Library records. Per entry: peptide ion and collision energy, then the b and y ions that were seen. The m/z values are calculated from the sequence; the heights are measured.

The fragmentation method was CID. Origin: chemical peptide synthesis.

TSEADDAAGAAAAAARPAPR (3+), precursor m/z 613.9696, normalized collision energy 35
189.0870 [4] "b(2)"
318.1296 [3] "b(3)"
389.1667 [4] "b(4)"
405.2407 [1] "y(8)^2"
440.2616 [4] "y(4)"
476.2778 [5] "y(10)^2"
504.1936 [4] "b(5)"
511.7963 [5] "y(11)^2"
540.3071 [35] "y(12)^2"
575.8256 [29] "y(13)^2"
596.3627 [10] "y(5)"
668.8577 [20] "y(15)^2"
690.2577 [3] "b(7)"
726.3711 [49] "y(16)^2"
761.2948 [3] "b(8)"
761.8896 [73] "y(17)^2"
818.3163 [2] "b(9)"
826.4109 [100] "y(18)^2"
869.9270 [9] "y(19)^2"

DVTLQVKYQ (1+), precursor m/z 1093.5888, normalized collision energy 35
429.2344 [2] "b(4)"
438.2347 [9] "y(3)"
537.3031 [7] "y(4)"
557.2930 [6] "b(5)"
656.3614 [23] "b(6)"
665.3617 [4] "y(5)"
778.4457 [2] "y(6)"
784.4564 [4] "b(7)"
879.4935 [4] "y(7)"
947.5197 [100] "b(8)"
978.5618 [13] "y(8)"

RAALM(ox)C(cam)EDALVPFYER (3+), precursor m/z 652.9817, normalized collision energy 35
356.1767 [14] "y(5)^2"
405.7109 [3] "y(6)^2"
467.2249 [2] "y(3)"
482.2048 [1] "b(8)^2"
517.7233 [6] "b(9)^2"
574.2654 [35] "b(10)^2"
614.2933 [6] "y(4)"
623.7996 [100] "b(11)^2"
711.3461 [67] "y(5)"
810.4145 [10] "y(6)"
827.3918 [1] "b(14)^2"
848.3753 [1] "b(7)"
923.4985 [2] "y(7)"
1034.4393 [2] "b(9)"
1147.5234 [4] "b(10)"
1246.5918 [5] "b(11)"

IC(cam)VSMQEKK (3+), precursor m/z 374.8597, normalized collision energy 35
138.1075 [2] "y(2)^2"
147.1128 [7] "y(1)"
266.6581 [5] "y(4)^2"
274.1220 [25] "b(2)"
275.2078 [17] "y(2)"
332.1783 [6] "y(5)^2"
404.2504 [4] "y(3)"
425.2286 [84] "y(7)^2"
460.2224 [6] "b(4)"
488.7332 [3] "b(8)^2"
505.2439 [100] "y(8)^2"
532.3090 [23] "y(4)"
591.2629 [3] "b(5)"
663.3494 [3] "y(5)"
750.3815 [7] "y(6)"
848.3641 [2] "b(7)"

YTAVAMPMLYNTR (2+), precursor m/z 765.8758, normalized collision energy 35
265.1183 [2] "b(2)"
336.1554 [3] "b(3)"
390.2096 [5] "y(3)"
435.2238 [7] "b(4)"
447.7287 [2] "y(7)^2"
506.2609 [9] "b(5)"
513.2490 [3] "y(8)^2"
553.2729 [7] "y(4)"
598.3018 [1] "y(10)^2"
633.8203 [6] "y(11)^2"
637.3014 [29] "b(6)"
666.3569 [2] "y(5)"
684.3441 [1] "y(12)^2"
734.3542 [5] "b(7)"
797.3975 [3] "y(6)"
865.3947 [1] "b(8)"
894.4502 [100] "y(7)"
978.4787 [5] "b(9)"
1025.4907 [34] "y(8)"
1096.5278 [33] "y(9)"
1141.5420 [2] "b(10)"
1195.5962 [4] "y(10)"
1266.6333 [5] "y(11)"
1356.6327 [2] "b(12)"

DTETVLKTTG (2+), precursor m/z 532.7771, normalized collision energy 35
177.0870 [7] "y(2)"
217.0819 [18] "b(2)"
260.1605 [4] "y(5)^2"
278.1347 [13] "y(3)"
346.1245 [7] "b(3)"
394.2134 [4] "b(7)^2"
406.2296 [47] "y(4)"
424.7398 [13] "y(8)^2"
444.7373 [5] "b(8)^2"
447.1722 [20] "b(4)"
475.2637 [2] "y(9)^2"
495.2611 [26] "b(9)^2"
519.3137 [100] "y(5)"
546.2406 [22] "b(5)"
618.3821 [24] "y(6)"
659.3246 [37] "b(6)"
719.4298 [30] "y(7)"
787.4196 [16] "b(7)"
848.4724 [29] "y(8)"
888.4673 [23] "b(8)"

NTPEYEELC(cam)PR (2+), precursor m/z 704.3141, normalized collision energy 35
216.0979 [1] "b(2)"
272.1717 [3] "y(2)"
432.2024 [8] "y(3)"
545.2864 [2] "y(4)"
596.7688 [100] "y(9)^2"
647.2926 [3] "y(10)^2"
674.3290 [3] "y(5)"
803.3716 [3] "y(6)"
966.4349 [3] "y(7)"
976.4258 [3] "b(8)"
1095.4775 [1] "y(8)"
1136.4564 [3] "b(9)"
1192.5303 [13] "y(9)"

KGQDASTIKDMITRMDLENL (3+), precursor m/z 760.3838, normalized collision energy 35
246.1448 [4] "y(2)"
294.1428 [1] "b(6)^2"
314.1823 [1] "b(3)"
375.1874 [3] "y(3)"
429.2092 [6] "b(4)"
465.2562 [3] "b(9)^2"
488.2715 [6] "y(4)"
500.2463 [3] "b(5)"
522.7697 [13] "b(10)^2"
552.7896 [3] "y(9)^2"
587.2784 [4] "b(6)"
588.2899 [7] "b(11)^2"
603.2985 [3] "y(5)"
618.3098 [7] "y(10)^2"
644.8319 [9] "b(12)^2"
675.8232 [6] "y(11)^2"
688.3260 [12] "b(7)"
695.3558 [29] "b(13)^2"
734.3389 [4] "y(6)"
739.8707 [16] "y(12)^2"
773.4063 [6] "b(14)^2"
796.4128 [3] "y(13)^2"
801.4101 [13] "b(8)"
838.9266 [12] "b(15)^2"
890.4400 [6] "y(7)"
896.4400 [29] "b(16)^2"
925.9712 [3] "y(16)^2"
929.5051 [4] "b(9)"
952.9821 [35] "b(17)^2"
983.4846 [6] "y(17)^2"
991.4877 [10] "y(8)"
1017.5034 [100] "b(18)^2"
1044.5320 [4] "b(10)"
1047.5139 [3] "y(18)^2"
1074.5248 [25] "b(19)^2"
1076.0247 [71] "y(19)^2"
1104.5718 [4] "y(9)"
1235.6123 [16] "y(10)"
1350.6392 [3] "y(11)"

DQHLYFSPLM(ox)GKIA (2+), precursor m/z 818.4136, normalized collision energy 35
331.2340 [1] "y(3)"
381.1517 [21] "b(3)"
388.2554 [5] "y(4)"
446.2034 [2] "b(7)^2"
494.2358 [30] "b(4)"
535.2908 [7] "y(5)"
624.7896 [2] "b(10)^2"
628.3414 [6] "y(11)^2"
648.3749 [2] "y(6)"
653.3002 [2] "b(11)^2"
657.2991 [31] "b(5)"
696.8708 [48] "y(12)^2"
717.3477 [23] "b(12)^2"
745.4277 [27] "y(7)"
760.9001 [24] "y(13)^2"
773.8898 [100] "b(13)^2"
804.3675 [33] "b(6)"
832.4597 [26] "y(8)"
891.3995 [27] "b(7)"
979.5281 [34] "y(9)"
1101.5364 [12] "b(9)"
1142.5914 [54] "y(10)"
1248.5718 [18] "b(10)"
1255.6755 [18] "y(11)"
1305.5933 [6] "b(11)"
1392.7344 [3] "y(12)"
1433.6882 [2] "b(12)"

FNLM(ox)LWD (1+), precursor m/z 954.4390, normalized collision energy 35
375.2027 [4] "b(3)"
522.2381 [12] "b(4)"
580.2436 [5] "y(4)"
635.3221 [47] "b(5)"
693.3276 [7] "y(5)"
807.3705 [1] "y(6)"
821.4014 [100] "b(6)"

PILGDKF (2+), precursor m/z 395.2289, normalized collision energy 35
166.0863 [14] "y(1)"
211.1441 [37] "b(2)"
294.1812 [5] "y(2)"
312.6894 [4] "b(6)^2"
324.2282 [10] "b(3)"
381.2496 [3] "b(4)"
466.2296 [20] "y(4)"
496.2766 [9] "b(5)"
579.3137 [100] "y(5)"
624.3715 [15] "b(6)"
692.3978 [7] "y(6)"